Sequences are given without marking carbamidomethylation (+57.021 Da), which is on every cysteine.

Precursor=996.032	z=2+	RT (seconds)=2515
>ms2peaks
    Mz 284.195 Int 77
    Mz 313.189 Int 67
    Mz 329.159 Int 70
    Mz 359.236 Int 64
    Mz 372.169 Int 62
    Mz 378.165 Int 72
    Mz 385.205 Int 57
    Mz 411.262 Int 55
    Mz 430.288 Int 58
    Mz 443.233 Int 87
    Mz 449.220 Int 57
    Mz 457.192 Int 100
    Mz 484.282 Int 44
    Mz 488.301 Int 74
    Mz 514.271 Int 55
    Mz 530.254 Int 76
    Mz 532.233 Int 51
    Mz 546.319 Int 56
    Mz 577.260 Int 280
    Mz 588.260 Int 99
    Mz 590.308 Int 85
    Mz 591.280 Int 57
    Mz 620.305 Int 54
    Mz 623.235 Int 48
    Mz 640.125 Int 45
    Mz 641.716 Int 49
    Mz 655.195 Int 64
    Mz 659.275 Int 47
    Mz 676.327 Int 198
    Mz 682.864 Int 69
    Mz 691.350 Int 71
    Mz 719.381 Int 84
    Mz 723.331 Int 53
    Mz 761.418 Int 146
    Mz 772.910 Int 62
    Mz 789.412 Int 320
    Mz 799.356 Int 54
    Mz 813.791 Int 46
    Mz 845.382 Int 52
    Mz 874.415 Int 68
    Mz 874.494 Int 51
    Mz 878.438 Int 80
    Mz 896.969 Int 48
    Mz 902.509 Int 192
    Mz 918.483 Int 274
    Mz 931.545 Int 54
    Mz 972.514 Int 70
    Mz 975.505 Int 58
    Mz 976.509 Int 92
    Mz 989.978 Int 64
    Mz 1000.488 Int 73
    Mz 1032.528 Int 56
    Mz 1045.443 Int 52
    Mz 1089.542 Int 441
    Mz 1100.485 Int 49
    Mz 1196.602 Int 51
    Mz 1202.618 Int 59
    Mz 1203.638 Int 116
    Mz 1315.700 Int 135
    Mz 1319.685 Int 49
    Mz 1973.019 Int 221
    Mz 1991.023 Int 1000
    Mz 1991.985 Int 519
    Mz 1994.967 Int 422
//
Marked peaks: 359.24: y(3) +AIR, 918.48: y(9), 975.51: y(10) +G, 1032.53: y(11) +G, 1089.54: y(12) +G, 1202.62: y(13) +I, 1315.70: y(14) +I, 577.26: b(5), 676.33: b(6) +V, 789.41: b(7) +I, 902.51: b(8) +I, 761.42: a(7), 1991.02: precursor, 284.20: internal-IIG, 378.17: internal-YDV
Match: AQYDVVIIGGGPGGYNAAIR
P(correct): 90%
Formula: C89H139N25O27
Share of listed intensity explained: 45%
Cleavages seen: 8 of 19
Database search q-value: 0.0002
Organism: Caulobacter vibrioides

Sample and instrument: The sample is from Caulobacter vibrioides NA1000. Conditions of this sample: strain: NA1000; medium: PYE. The peptides result from digestion with trypsin. MS instrument: timsTOF Pro.